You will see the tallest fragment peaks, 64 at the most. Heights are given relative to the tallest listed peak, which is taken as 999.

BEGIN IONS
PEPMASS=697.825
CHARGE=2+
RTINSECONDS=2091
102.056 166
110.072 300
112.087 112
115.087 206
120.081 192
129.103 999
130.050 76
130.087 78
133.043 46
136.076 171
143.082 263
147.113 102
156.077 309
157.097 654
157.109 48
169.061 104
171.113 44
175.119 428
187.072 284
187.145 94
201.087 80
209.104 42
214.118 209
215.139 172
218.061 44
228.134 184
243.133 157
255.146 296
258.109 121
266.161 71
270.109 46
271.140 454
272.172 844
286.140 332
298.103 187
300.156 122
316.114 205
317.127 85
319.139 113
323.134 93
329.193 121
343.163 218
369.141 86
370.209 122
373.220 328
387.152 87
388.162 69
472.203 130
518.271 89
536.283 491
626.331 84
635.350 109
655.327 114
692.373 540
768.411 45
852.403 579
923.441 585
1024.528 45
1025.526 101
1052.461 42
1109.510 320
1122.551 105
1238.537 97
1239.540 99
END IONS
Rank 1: (+43.01)-LEGEAC(+57.02)GVYTPR (99%)
Formula: C58H91N17O21S
Monoisotopic mass: 1393.6296 Da
Protein: Insulin-like growth factor-binding protein 2 (IGFBP2, P18065)
Location: 93-104
Protein's organism: Homo sapiens
Observed mass: 1393.635 Da
Annotated peaks:
Imm-E	102.056
Imm-R-NH3	112.087
a1	129.103
Imm-C(cam)	133.043
Imm-Y	136.076
b1	157.097
y1-H2O	157.109
internal EG-H2O	169.061
y1	175.119
internal EG	187.072
internal EA	201.087
internal C(+57.02)G	218.061
y2-NH3	255.146
internal GEA	258.109
y2	272.172
b2	286.140
internal EGE-H2O	298.103
internal EGE	316.114
internal C(+57.02)GV	317.127
b3	343.163
y3	373.220
internal EGEA	387.152
internal AC(+57.02)GV	388.162
b4	472.203
y4-H2O	518.271
y4	536.283
y5	635.350
y6	692.373
y7	852.403
y8	923.441
y10	1109.510
y11	1238.537
y11 iso1	1239.540

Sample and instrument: The sample under study is from Homo sapiens. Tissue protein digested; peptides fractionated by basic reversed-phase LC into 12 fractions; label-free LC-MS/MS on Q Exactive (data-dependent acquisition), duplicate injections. Protease for the digest: trypsin. These are HCD spectra.